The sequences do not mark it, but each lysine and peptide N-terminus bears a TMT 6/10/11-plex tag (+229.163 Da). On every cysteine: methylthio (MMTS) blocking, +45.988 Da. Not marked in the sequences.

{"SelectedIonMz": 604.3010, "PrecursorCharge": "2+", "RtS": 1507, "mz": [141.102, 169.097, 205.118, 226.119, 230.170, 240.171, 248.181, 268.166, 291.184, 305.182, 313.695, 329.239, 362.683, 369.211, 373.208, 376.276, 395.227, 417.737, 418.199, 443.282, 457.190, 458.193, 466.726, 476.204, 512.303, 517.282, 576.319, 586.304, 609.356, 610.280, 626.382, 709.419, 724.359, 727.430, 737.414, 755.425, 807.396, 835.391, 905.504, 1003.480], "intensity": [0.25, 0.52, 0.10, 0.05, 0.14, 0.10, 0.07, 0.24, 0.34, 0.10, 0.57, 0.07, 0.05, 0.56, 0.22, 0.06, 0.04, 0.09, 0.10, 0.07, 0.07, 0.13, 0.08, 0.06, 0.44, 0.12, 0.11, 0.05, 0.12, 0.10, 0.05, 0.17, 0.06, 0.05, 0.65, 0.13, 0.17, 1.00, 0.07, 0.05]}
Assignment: VGGS(+79.97)PQPAVS, near certain, 99%
Modified residues: phosphorylation on S4
Elemental formula: C46[13C]4H84N12[15N]O19P
Calculated mass: 1206.5849 Da
Precursor mass error: +2.1 ppm
Intensity explained: 47%
Bonds covered: 5 of 9
Species: Mus musculus
Peptide ends: one end was not made by the enzyme
Fragment ions: [(835.391, "b6"), (737.414, "b6-H3PO4"), (512.303, "b4-H3PO4"), (268.166, "int(PAV)"), (373.208, "y4"), (807.396, "a6"), (230.170, "cleaved tag"), (609.356, "b5-H3PO4"), (205.118, "y2"), (610.280, "b4"), (905.504, "b8-H3PO4"), (329.239, "b1"), (443.282, "b3"), (724.359, "y8-H3PO4"), (1003.480, "b8")]

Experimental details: This sample is of Mus musculus origin. Sample conditions: strain: C57BL/6J; material: quadriceps muscle; extract: TiO2 phosphopeptide enrichment (acetyl-lysine flow-through); sex: male; mixed groups: young, aged, aged + Corylin, pooled reference. Peptides were produced with trypsin as the protease. Instrument for these spectra: Orbitrap Fusion Lumos.